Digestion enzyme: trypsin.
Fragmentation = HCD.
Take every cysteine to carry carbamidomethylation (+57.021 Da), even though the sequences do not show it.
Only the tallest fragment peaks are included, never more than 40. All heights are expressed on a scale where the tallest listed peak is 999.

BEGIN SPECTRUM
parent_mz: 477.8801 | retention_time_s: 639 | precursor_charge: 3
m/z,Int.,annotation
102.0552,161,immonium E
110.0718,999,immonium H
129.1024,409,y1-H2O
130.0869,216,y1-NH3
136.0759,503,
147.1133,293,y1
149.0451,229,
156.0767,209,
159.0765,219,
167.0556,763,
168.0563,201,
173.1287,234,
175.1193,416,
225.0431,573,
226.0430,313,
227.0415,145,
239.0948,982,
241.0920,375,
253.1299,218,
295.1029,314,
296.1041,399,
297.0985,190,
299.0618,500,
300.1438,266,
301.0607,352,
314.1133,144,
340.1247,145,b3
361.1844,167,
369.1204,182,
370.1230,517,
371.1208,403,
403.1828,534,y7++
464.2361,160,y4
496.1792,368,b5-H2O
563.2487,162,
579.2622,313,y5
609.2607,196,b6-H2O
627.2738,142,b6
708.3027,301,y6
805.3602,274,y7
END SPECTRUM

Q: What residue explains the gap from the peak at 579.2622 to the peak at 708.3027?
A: That is a gap of 129.0405, so it matches glutamate (E) (residue mass 129.0426).

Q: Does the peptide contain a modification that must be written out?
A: No modification to report.

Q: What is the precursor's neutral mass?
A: The m/z less the proton mass (1.00728), all multiplied by 3, is 1430.618 Da.

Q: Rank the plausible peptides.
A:
  SDHSSLPEDSTEK [99%]